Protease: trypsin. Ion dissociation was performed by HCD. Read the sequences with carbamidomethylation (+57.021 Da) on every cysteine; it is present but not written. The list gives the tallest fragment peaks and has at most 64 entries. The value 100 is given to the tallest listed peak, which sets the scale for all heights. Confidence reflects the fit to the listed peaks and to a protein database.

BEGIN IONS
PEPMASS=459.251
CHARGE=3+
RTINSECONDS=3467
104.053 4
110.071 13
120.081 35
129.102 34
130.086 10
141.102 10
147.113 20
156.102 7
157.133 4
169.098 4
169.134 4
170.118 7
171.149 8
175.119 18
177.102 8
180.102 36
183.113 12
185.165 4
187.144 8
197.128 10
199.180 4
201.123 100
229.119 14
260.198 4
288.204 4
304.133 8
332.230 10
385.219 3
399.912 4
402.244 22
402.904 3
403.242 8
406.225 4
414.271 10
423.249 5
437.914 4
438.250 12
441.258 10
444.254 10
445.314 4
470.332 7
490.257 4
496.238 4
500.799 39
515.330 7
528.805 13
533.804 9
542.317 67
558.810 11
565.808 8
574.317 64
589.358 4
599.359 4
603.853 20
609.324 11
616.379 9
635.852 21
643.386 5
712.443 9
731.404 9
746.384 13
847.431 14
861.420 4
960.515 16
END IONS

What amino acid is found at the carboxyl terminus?
R = arginine.

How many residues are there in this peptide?
Peptide length = 11 residues.

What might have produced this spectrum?
DLM(ox)LRDTLNIR
Conf.: confident

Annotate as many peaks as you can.
104.053 -> imm M | 175.119 -> y1 | 201.123 -> a2 | 229.119 -> b2 | 288.204 -> y2 | 385.219 -> y3-NH3 | 402.244 -> y3 | 444.254 -> y7 2+ | 500.799 -> y8 2+ | 515.330 -> y4 | 542.317 -> y9-CH4SO 2+ | 565.808 -> y9-NH3 2+ | 574.317 -> y9 2+ | 616.379 -> y5 | 731.404 -> y6 | 861.420 -> b7

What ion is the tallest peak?
m/z 201.123: a2, the first 2 residues (DL), charge 1+, minus CO.